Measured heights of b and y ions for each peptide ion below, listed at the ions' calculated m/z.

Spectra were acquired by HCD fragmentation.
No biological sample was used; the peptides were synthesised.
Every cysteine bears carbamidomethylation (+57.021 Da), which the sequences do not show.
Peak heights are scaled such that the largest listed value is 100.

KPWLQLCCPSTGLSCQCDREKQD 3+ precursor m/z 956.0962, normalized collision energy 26
(226.1550,100) = b2
(262.1034,59) = y2
(338.1747,14) = y5²⁺
(390.1983,34) = y3
(412.2343,33) = b3
(525.3184,59) = b4
(543.7648,10) = b8²⁺
(619.7480,16) = y9²⁺
(635.8072,12) = b10²⁺
(653.3770,40) = b5
(663.2641,68) = y10²⁺
(675.3420,42) = y5
(686.3311,11) = b11²⁺
(719.8061,20) = y11²⁺
(748.3168,31) = y12²⁺
(766.4610,49) = b6
(771.3838,17) = b13²⁺
(790.3690,16) = y6
(798.8407,19) = y13²⁺
(890.8831,81) = y15²⁺
(926.4917,36) = b7
(970.8984,40) = y16²⁺
(1050.9137,42) = y17²⁺
(1078.4583,24) = y8
(1086.5223,43) = b8
(1107.4558,39) = y18²⁺
(1228.0271,19) = y20²⁺
(1238.4889,14) = y9
(1239.0450,13) = b20²⁺
(1303.0925,24) = b21²⁺
(1321.0668,19) = y21²⁺
(1325.5209,32) = y10

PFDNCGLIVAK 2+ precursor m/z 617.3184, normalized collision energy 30
(147.1128,61) = y1
(218.1499,72) = y2
(245.1284,48) = b2
(317.2183,53) = y3
(360.1554,38) = b3
(430.3024,22) = y4
(474.1983,16) = b4
(543.3865,4) = y5
(568.7921,10) = y10²⁺
(600.4079,32) = y6
(634.2290,7) = b5
(691.2504,6) = b6
(760.4386,22) = y7
(804.3345,39) = b7
(874.4815,36) = y8
(917.4186,37) = b8
(989.5084,100) = y9
(1016.4870,15) = b9
(1136.5769,60) = y10

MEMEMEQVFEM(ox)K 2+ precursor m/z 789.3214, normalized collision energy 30
(147.1128,4) = y1
(261.0904,100) = b2
(294.1482,19) = y2
(392.1308,20) = b3
(423.1908,10) = y3
(521.1735,16) = b4
(529.2383,1) = y8²⁺
(570.2592,30) = y4
(652.2139,2) = b5
(669.3276,13) = y5
(781.2565,1) = b6
(797.3862,9) = y6
(909.3151,1) = b7
(926.4288,17) = y7
(1008.3835,1) = b8
(1057.4692,21) = y8
(1186.5118,12) = y9
(1317.5524,11) = y10
(1446.5950,1) = y11

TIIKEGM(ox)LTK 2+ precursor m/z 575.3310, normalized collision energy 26
(147.1128,20) = y1
(215.1390,74) = b2
(248.1605,11) = y2
(328.2231,12) = b3
(361.2445,3) = y3
(411.7231,14) = y7²⁺
(456.3181,1) = b4
(468.2652,100) = y8²⁺
(502.2783,5) = b9²⁺
(524.8072,10) = y9²⁺
(565.3014,21) = y5
(585.3607,7) = b5
(694.3440,45) = y6
(789.4175,8) = b7
(822.4390,56) = y7
(902.5016,4) = b8
(935.5230,74) = y8
(1003.5493,6) = b9

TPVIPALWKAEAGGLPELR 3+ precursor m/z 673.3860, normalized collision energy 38
(175.1190,61) = y1
(199.1077,16) = b2
(257.6528,14) = y4²⁺
(288.2030,50) = y2
(417.2456,6) = y3
(514.2984,60) = y4
(570.8222,16) = y11²⁺
(627.3824,6) = y5
(663.8619,16) = y12²⁺
(684.4039,15) = y6
(720.4039,8) = y13²⁺
(741.4254,53) = y7
(755.9225,10) = y14²⁺
(804.4489,54) = y15²⁺
(812.4625,58) = y8
(941.5051,54) = y9
(1012.5422,100) = y10
(1140.6372,58) = y11
(1326.7164,34) = y12
(1607.8904,7) = y15

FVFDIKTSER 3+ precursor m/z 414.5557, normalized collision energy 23
(175.1190,1) = y1
(246.6243,1) = y4²⁺
(247.1441,13) = b2
(304.1616,1) = y2
(310.6718,2) = y5²⁺
(367.2138,24) = y6²⁺
(375.7129,1) = b6²⁺
(391.1936,2) = y3
(394.2125,1) = b3
(424.7273,5) = y7²⁺
(492.2412,10) = y4
(498.2614,100) = y8²⁺
(509.2395,3) = b4
(547.7957,25) = y9²⁺
(620.3362,3) = y5
(622.3235,1) = b5
(733.4203,1) = y6
(848.4472,1) = y7
(995.5156,1) = y8

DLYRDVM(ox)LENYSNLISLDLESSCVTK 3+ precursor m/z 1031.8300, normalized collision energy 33
(147.1128,14) = y1
(229.1183,14) = b2
(248.1605,31) = y2
(347.2289,11) = y3
(455.2104,10) = b7²⁺
(507.2596,33) = y4
(548.2827,8) = b4
(576.2737,14) = b9²⁺
(594.2916,25) = y5
(633.2952,13) = b10²⁺
(663.3097,14) = b5
(681.3236,61) = y6
(714.8268,44) = b11²⁺
(762.3781,24) = b6
(810.3662,44) = y7
(871.9064,55) = b14²⁺
(909.4135,48) = b7
(923.4503,43) = y8
(1022.4976,40) = b8
(1038.4772,58) = y9
(1151.5402,72) = b9
(1151.5613,72) = y10
(1238.5933,100) = y11
(1265.5830,31) = b10
(1351.6774,43) = y12
(1428.6464,13) = b11
(1629.7213,12) = b13

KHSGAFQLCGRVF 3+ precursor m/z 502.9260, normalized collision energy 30
(166.0863,11) = y1
(241.1295,1) = b5²⁺
(265.1547,2) = y2
(266.1612,7) = b2
(314.6637,12) = b6²⁺
(319.6576,14) = y5²⁺
(376.1996,7) = y6²⁺
(378.6930,27) = b7²⁺
(410.2146,1) = b4
(435.2350,7) = b8²⁺
(440.2289,1) = y7²⁺
(478.2773,44) = y4
(481.2518,13) = b5
(513.7631,1) = y8²⁺
(515.2504,1) = b9²⁺
(621.8116,2) = b11²⁺
(628.3202,17) = b6
(638.3079,100) = y5
(671.3459,2) = b12²⁺
(689.8379,1) = y12²⁺
(751.3920,54) = y6
(756.3787,21) = b7
(869.4628,4) = b8
(879.4506,4) = y7

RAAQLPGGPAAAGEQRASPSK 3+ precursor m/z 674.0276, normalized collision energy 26
(147.1128,18) = y1
(234.1448,4) = y2
(319.1927,2) = b6²⁺
(331.1976,52) = y3
(347.7034,4) = b7²⁺
(376.2141,16) = b8²⁺
(387.2169,20) = y7²⁺
(418.2296,9) = y4
(424.7405,30) = b9²⁺
(427.2412,8) = b4
(451.7382,5) = y8²⁺
(460.2591,53) = b10²⁺
(480.2489,15) = y9²⁺
(489.2667,2) = y5
(495.7776,53) = b11²⁺
(515.7675,17) = y10²⁺
(531.2961,17) = b12²⁺
(540.3253,39) = b5
(551.2860,15) = y11²⁺
(559.8069,6) = b13²⁺
(624.3282,3) = b14²⁺
(635.3309,24) = y13²⁺
(645.3679,4) = y6
(663.8417,7) = y14²⁺
(694.3995,10) = b7
(740.8788,20) = y16²⁺
(751.4210,52) = b8
(766.4080,7) = b16²⁺
(773.4265,10) = y7
(801.9266,17) = b17²⁺
(845.4426,100) = b18²⁺
(902.4690,9) = y8
(919.5108,11) = b10
(937.4850,37) = b20²⁺
(959.4905,54) = y9
(990.5479,12) = b11
(1030.5276,38) = y10
(1061.5851,5) = b12
(1101.5647,21) = y11
(1172.6018,5) = y12
(1247.6492,7) = b14
(1269.6545,3) = y13

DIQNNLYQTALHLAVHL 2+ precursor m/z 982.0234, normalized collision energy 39
(132.1019,7) = y1
(229.1183,32) = b2
(269.1608,100) = y2
(357.1768,16) = b3
(368.2292,15) = y3
(439.2664,23) = y4
(471.2198,13) = b4
(552.3504,16) = y5
(585.2627,20) = b5
(689.4093,27) = y6
(698.3468,16) = b6
(802.4934,9) = y7
(873.5305,11) = y8
(974.5782,10) = y9
(1102.6367,5) = y10
(1265.7001,13) = y11
(1378.7842,3) = y12

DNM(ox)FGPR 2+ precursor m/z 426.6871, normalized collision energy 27
(175.1190,13) = y1
(230.0771,28) = b2
(238.6344,1) = y4²⁺
(272.1717,26) = y2
(312.1521,23) = y5²⁺
(329.1932,100) = y3
(369.1736,7) = y6²⁺
(377.1125,34) = b3
(476.2616,97) = y4
(623.2970,37) = y5
(737.3399,1) = y6

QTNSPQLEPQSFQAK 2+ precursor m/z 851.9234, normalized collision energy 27
(147.1128,4) = y1
(218.1499,8) = y2
(230.1135,11) = b2
(344.1565,5) = b3
(346.2085,6) = y3
(431.1885,15) = b4
(493.2769,5) = y4
(528.2413,5) = b5
(580.3090,10) = y5
(636.8328,38) = y11²⁺
(656.2998,3) = b6
(680.3488,6) = y12²⁺
(708.3675,2) = y6
(737.3702,1) = y13²⁺
(769.3839,3) = b7
(787.8941,1) = y14²⁺
(805.4203,100) = y7
(898.4265,9) = b8
(934.4629,31) = y8
(1047.5470,19) = y9
(1175.6055,3) = y10
(1272.6583,57) = y11
(1357.6383,1) = b12
(1359.6903,10) = y12
(1473.7333,9) = y13
(1485.6969,1) = b13
(1556.7340,1) = b14

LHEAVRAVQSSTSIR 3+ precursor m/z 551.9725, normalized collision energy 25
(175.1190,1) = y1
(251.1503,34) = b2
(380.1928,6) = b3
(389.2219,1) = b7²⁺
(438.7561,3) = b8²⁺
(451.2299,1) = b4
(502.7854,3) = b9²⁺
(546.3015,13) = b10²⁺
(552.8096,3) = y10²⁺
(563.3148,1) = y5
(602.3439,3) = y11²⁺
(637.8624,22) = y12²⁺
(650.3468,3) = y6
(702.3837,100) = y13²⁺
(770.9131,4) = y14²⁺
(778.4053,3) = y7